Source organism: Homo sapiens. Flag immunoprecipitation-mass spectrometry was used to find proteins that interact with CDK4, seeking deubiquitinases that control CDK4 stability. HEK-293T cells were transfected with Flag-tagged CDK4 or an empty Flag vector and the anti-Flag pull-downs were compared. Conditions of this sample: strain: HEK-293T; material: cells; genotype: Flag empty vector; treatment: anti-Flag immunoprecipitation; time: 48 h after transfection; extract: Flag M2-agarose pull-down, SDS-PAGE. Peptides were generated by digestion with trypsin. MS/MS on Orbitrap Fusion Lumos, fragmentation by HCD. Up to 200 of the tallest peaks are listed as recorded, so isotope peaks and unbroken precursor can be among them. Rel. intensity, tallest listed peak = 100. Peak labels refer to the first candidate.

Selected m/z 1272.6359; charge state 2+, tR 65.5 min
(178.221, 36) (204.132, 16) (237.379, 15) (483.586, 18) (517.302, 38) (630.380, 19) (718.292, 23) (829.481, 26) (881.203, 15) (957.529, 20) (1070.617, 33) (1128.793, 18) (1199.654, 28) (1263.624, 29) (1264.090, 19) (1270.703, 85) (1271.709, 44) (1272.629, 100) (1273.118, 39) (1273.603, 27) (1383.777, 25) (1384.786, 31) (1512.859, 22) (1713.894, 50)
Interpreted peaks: 517.30 = y4; 630.38 = y5; 718.29 = b7; 829.48 = y7; 957.53 = y8; 1070.62 = y9; 1199.65 = y10; 1263.62 = prec-H2O++; 1270.70 = y11; 1271.71 = y11 isotope; 1272.63 = prec++; 1383.78 = y12; 1384.79 = y12 isotope; 1713.89 = y15
ID: LEGDSTDLSDQIAELQAQIAE[+57.0215]LK (prob. 0.30) / LEGDSTDLSDQIAELQAQIAELK[+57.0215] (prob. 0.05)
The fragments leave the site open.
Precursor neutral mass: 2543.257 Da